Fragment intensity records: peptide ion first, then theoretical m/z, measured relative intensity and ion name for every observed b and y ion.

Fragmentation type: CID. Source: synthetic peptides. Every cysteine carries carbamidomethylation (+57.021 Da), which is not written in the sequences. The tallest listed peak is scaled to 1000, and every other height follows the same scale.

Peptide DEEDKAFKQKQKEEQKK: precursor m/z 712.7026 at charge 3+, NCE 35
mz[245.08] = 73 b2
mz[275.21] = 23 y2
mz[374.12] = 38 b3
mz[395.23] = 3 y6++
mz[403.27] = 40 y3
mz[459.26] = 9 y7++
mz[482.22] = 3 b8++
mz[489.15] = 96 b4
mz[523.30] = 61 y8++
mz[532.31] = 74 y4
mz[546.25] = 23 b9++
mz[587.33] = 59 y9++
mz[610.30] = 178 b10++
mz[617.24] = 37 b5
mz[651.38] = 99 y10++
mz[661.35] = 98 y5
mz[674.33] = 415 b11++
mz[688.28] = 103 b6
mz[724.91] = 102 y11++
mz[738.38] = 97 b12++
mz[760.43] = 482 y12++
mz[789.45] = 134 y6
mz[802.90] = 103 b13++
mz[824.48] = 522 y13++
mz[835.35] = 74 b7
mz[867.42] = 286 b14++
mz[881.99] = 442 y14++
mz[917.51] = 100 y7
mz[931.45] = 322 b15++
mz[946.52] = 281 y15++
mz[963.44] = 81 b8
mz[995.50] = 1000 b16++
mz[1045.60] = 52 y8
mz[1091.50] = 31 b9
mz[1173.66] = 13 y9
mz[1219.60] = 24 b10
mz[1301.75] = 2 y10
mz[1347.65] = 4 b11
mz[1475.75] = 3 b12
mz[1604.79] = 2 b13
mz[1733.83] = 4 b14

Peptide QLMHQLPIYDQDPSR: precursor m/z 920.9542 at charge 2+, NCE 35
mz[262.15] = 2 y2
mz[359.20] = 521 y3
mz[373.19] = 13 b3
mz[424.73] = 6 b7++
mz[474.23] = 27 y4
mz[481.27] = 4 b8++
mz[497.24] = 3 y8++
mz[510.25] = 77 b4
mz[602.29] = 328 y5
mz[602.30] = 328 y10++
mz[620.31] = 58 b10++
mz[638.31] = 61 b5
mz[666.33] = 6 y11++
mz[684.34] = 3 b11++
mz[717.32] = 126 y6
mz[734.86] = 649 y12++
mz[741.86] = 13 b12++
mz[751.39] = 206 b6
mz[790.38] = 15 b13++
mz[800.38] = 130 y13++
mz[833.90] = 22 b14++
mz[848.44] = 28 b7
mz[856.92] = 81 y14++
mz[880.38] = 165 y7
mz[961.53] = 26 b8
mz[993.46] = 14 y8
mz[1090.52] = 1000 y9
mz[1124.59] = 33 b9
mz[1203.60] = 316 y10
mz[1239.62] = 73 b10
mz[1331.66] = 120 y11
mz[1367.68] = 20 b11
mz[1468.72] = 54 y12
mz[1482.70] = 162 b12
mz[1579.76] = 9 b13
mz[1599.76] = 18 y13
mz[1666.79] = 11 b14
mz[1712.84] = 2 y14

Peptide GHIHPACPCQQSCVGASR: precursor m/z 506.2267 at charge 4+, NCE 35
mz[167.10] = 6 y3++
mz[175.12] = 11 y1
mz[181.43] = 3 b5+++
mz[195.09] = 8 b2
mz[205.11] = 2 b6+++
mz[223.12] = 3 b4++
mz[245.14] = 26 y5++
mz[258.46] = 17 b7+++
mz[262.15] = 13 y2
mz[307.16] = 18 b6++
mz[308.17] = 8 b3
mz[325.16] = 36 y6++
mz[333.19] = 18 y3
mz[344.15] = 28 b9+++
mz[368.67] = 58 y7++
mz[386.84] = 92 b10+++
mz[387.18] = 92 b7++
mz[390.21] = 335 y4
mz[429.52] = 323 b11+++
mz[445.23] = 34 b4
mz[458.53] = 376 b12+++
mz[489.28] = 331 y5
mz[496.73] = 1000 y9++
mz[511.88] = 16 b13+++
mz[515.72] = 141 b9++
mz[542.28] = 19 b5
mz[544.90] = 244 b14+++
mz[572.25] = 18 y15+++
mz[576.75] = 19 y10++
mz[579.75] = 94 b10++
mz[587.59] = 60 b16+++
mz[609.94] = 27 y16+++
mz[613.32] = 61 b6
mz[616.60] = 71 b17+++
mz[625.27] = 23 y11++
mz[643.78] = 121 b11++
mz[649.31] = 151 y6
mz[687.30] = 69 b12++
mz[705.29] = 22 y12++
mz[736.34] = 87 y7
mz[767.31] = 106 b13++
mz[773.35] = 12 b7
mz[789.33] = 4 y14++
mz[816.85] = 26 b14++
mz[845.36] = 2 b15++
mz[857.86] = 4 y15++
mz[864.40] = 13 y8
mz[870.40] = 1 b8
mz[914.41] = 16 y16++
mz[924.39] = 3 b17++

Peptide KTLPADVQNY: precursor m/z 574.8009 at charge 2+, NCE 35
mz[182.08] = 72 y1
mz[230.15] = 25 b2
mz[296.12] = 239 y2
mz[343.23] = 539 b3
mz[363.21] = 9 b7++
mz[424.18] = 222 y3
mz[427.24] = 26 b8++
mz[440.29] = 26 b4
mz[484.26] = 298 b9++
mz[511.32] = 178 b5
mz[523.25] = 133 y4
mz[626.35] = 214 b6
mz[638.28] = 68 y5
mz[709.32] = 33 y6
mz[725.42] = 422 b7
mz[806.37] = 1000 y7
mz[853.48] = 506 b8
mz[919.45] = 59 y8
mz[967.52] = 190 b9
mz[1020.50] = 11 y9

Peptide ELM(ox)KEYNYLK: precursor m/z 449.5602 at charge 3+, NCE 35
mz[147.11] = 100 y1
mz[212.13] = 34 y3++
mz[243.13] = 10 b2
mz[260.20] = 86 y2
mz[269.16] = 93 y4++
mz[324.16] = 6 b5++
mz[350.69] = 138 y5++
mz[390.17] = 4 b3
mz[405.69] = 22 b6++
mz[415.21] = 48 y6++
mz[423.26] = 358 y3
mz[479.26] = 1000 y7++
mz[518.26] = 18 b4
mz[537.30] = 746 y4
mz[544.24] = 43 b8++
mz[552.77] = 239 y8++
mz[600.78] = 12 b9++
mz[609.32] = 21 y9++
mz[647.31] = 4 b5
mz[700.37] = 253 y5
mz[810.37] = 1 b6
mz[829.41] = 11 y6
mz[924.41] = 1 b7
mz[957.50] = 1 y7
mz[1087.48] = 1 b8

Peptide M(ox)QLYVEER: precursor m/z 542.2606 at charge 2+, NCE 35
mz[175.12] = 27 y1
mz[276.10] = 264 b2
mz[304.16] = 207 y2
mz[348.17] = 4 y5++
mz[389.19] = 526 b3
mz[404.71] = 3 y6++
mz[433.20] = 307 y3
mz[532.27] = 358 y4
mz[552.25] = 85 b4
mz[651.32] = 94 b5
mz[695.34] = 1000 y5
mz[780.36] = 89 b6
mz[808.42] = 726 y6
mz[909.40] = 21 b7
mz[936.48] = 31 y7

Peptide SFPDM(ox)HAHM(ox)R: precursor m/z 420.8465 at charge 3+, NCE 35
mz[175.12] = 11 y1
mz[230.11] = 2 y3++
mz[235.11] = 145 b2
mz[265.63] = 2 y4++
mz[322.15] = 5 y2
mz[332.16] = 5 b3
mz[334.16] = 2 y5++
mz[366.14] = 5 b6++
mz[407.68] = 29 y6++
mz[447.19] = 5 b4
mz[459.21] = 4 y3
mz[465.19] = 5 y7++
mz[470.19] = 4 b8++
mz[513.72] = 1000 y8++
mz[530.25] = 17 y4
mz[543.71] = 12 b9++
mz[594.22] = 1 b5
mz[667.31] = 1 y5
mz[731.28] = 1 b6
mz[802.32] = 1 b7
mz[929.37] = 1 y7

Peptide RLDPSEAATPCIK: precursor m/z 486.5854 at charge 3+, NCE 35
mz[147.11] = 67 y1
mz[193.11] = 4 b3++
mz[259.14] = 42 y4++
mz[260.20] = 130 y2
mz[270.19] = 32 b2
mz[285.16] = 48 b5++
mz[309.67] = 60 y5++
mz[345.19] = 45 y6++
mz[349.68] = 62 b6++
mz[380.70] = 167 y7++
mz[385.20] = 698 b7++
mz[385.22] = 698 b3
mz[420.71] = 470 b8++
mz[471.24] = 1000 b9++
mz[482.27] = 87 b4
mz[517.28] = 482 y4
mz[537.27] = 27 y10++
mz[569.30] = 200 b5
mz[594.78] = 39 y11++
mz[599.78] = 175 b11++
mz[618.33] = 410 y5
mz[651.32] = 31 y12++
mz[656.32] = 200 b12++
mz[689.37] = 205 y6
mz[698.35] = 615 b6
mz[760.40] = 77 y7
mz[769.38] = 137 b7
mz[840.42] = 65 b8
mz[889.44] = 1 y8
mz[941.47] = 13 b9
mz[1073.53] = 1 y10

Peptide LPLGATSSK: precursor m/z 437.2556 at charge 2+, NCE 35
mz[147.11] = 6 y1
mz[211.14] = 96 b2
mz[234.14] = 3 y2
mz[247.13] = 1 y5++
mz[321.18] = 7 y3
mz[324.23] = 40 b3
mz[332.19] = 49 y7++
mz[380.71] = 1000 y8++
mz[381.25] = 1000 b4
mz[422.22] = 21 y4
mz[452.29] = 5 b5
mz[493.26] = 29 y5
mz[550.28] = 221 y6
mz[553.33] = 3 b6
mz[640.37] = 2 b7
mz[663.37] = 297 y7
mz[727.40] = 8 b8
mz[760.42] = 114 y8

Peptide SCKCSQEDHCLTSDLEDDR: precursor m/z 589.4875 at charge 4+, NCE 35
mz[175.12] = 19 y1
mz[188.59] = 1 b3++
mz[203.09] = 22 y3++
mz[248.07] = 4 b2
mz[267.61] = 16 y4++
mz[290.15] = 100 y2
mz[312.12] = 9 b5++
mz[324.15] = 110 y5++
mz[376.15] = 7 b6++
mz[376.16] = 7 b3
mz[378.14] = 9 b9+++
mz[381.67] = 42 y6++
mz[405.17] = 340 y3
mz[425.18] = 74 y7++
mz[431.49] = 20 b10+++
mz[440.67] = 33 b7++
mz[454.20] = 28 y11+++
mz[469.18] = 28 b11+++
mz[475.71] = 75 y8++
mz[498.18] = 43 b8++
mz[502.86] = 189 b12+++
mz[531.87] = 46 b13+++
mz[534.22] = 608 y4
mz[535.55] = 205 y13+++
mz[536.20] = 62 b4
mz[570.22] = 364 b14+++
mz[578.24] = 82 y14+++
mz[607.25] = 5 y15+++
mz[623.23] = 12 b5
mz[647.30] = 117 y5
mz[650.93] = 217 b16+++
mz[660.60] = 7 y16+++
mz[680.79] = 17 y11++
mz[727.61] = 19 b18+++
mz[738.31] = 14 y12++
mz[753.79] = 236 b12++
mz[762.33] = 82 y6
mz[797.31] = 116 b13++
mz[802.83] = 17 y13++
mz[849.36] = 65 y7
mz[854.82] = 1000 b14++
mz[866.86] = 5 y14++
mz[880.33] = 10 b7
mz[910.37] = 4 y15++
mz[911.36] = 199 b15++
mz[950.41] = 15 y8
mz[975.88] = 31 b16++
mz[1033.40] = 6 b17++
mz[1063.49] = 2 y9

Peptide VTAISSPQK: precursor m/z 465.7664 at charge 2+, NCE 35
mz[147.11] = 29 y1
mz[201.12] = 265 b2
mz[230.13] = 3 y4++
mz[272.16] = 112 b3
mz[275.17] = 25 y2
mz[330.19] = 8 y6++
mz[365.71] = 65 y7++
mz[372.22] = 242 y3
mz[385.24] = 289 b4
mz[416.23] = 100 y8++
mz[459.26] = 908 y4
mz[472.28] = 82 b5
mz[546.29] = 866 y5
mz[559.31] = 111 b6
mz[656.36] = 16 b7
mz[659.37] = 312 y6
mz[730.41] = 1000 y7
mz[784.42] = 87 b8
mz[831.46] = 96 y8